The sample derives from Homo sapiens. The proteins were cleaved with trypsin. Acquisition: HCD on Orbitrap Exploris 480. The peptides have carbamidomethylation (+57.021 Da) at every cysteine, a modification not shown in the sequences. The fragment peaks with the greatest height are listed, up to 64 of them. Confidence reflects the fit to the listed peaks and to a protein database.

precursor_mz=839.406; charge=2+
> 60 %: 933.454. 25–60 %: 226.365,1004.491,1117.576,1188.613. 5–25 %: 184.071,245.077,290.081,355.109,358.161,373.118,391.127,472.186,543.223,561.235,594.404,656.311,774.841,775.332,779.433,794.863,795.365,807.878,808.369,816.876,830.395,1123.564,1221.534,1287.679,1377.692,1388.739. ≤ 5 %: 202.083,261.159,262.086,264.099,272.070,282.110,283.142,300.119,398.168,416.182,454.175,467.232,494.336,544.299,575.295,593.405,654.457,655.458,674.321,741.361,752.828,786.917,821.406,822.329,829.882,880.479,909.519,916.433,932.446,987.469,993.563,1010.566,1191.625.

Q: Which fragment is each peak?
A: {"933.454": "y8", "1004.491": "y9", "1188.613": "y11", "1117.576": "y10", "543.223": "b5-H2O", "373.118": "b3-H2O", "472.186": "b4-H2O", "1287.679": "y12", "290.081": "b2", "1388.739": "y13", "830.395": "prec-H2O^2+", "391.127": "b3", "561.235": "b5", "656.311": "b6-H2O", "283.142": "internal-APN", "916.433": "y8-NH3", "272.070": "b2-H2O", "575.295": "y5", "467.232": "y8^2+", "987.469": "y9-NH3", "262.086": "a2", "674.321": "b6"}

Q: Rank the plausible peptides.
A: ECTVALAPNFTANNR
Confidence in the match: 0.99
Alternatives: n/a

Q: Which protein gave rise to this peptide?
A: Centrosomal protein of 131 kDa (CEP131, Q9UPN4), residues 158 to 172.

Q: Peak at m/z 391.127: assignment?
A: m/z 391.127 is due to b3, that is, the first 3 residues (ECT), charge 1+.

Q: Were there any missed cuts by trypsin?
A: None.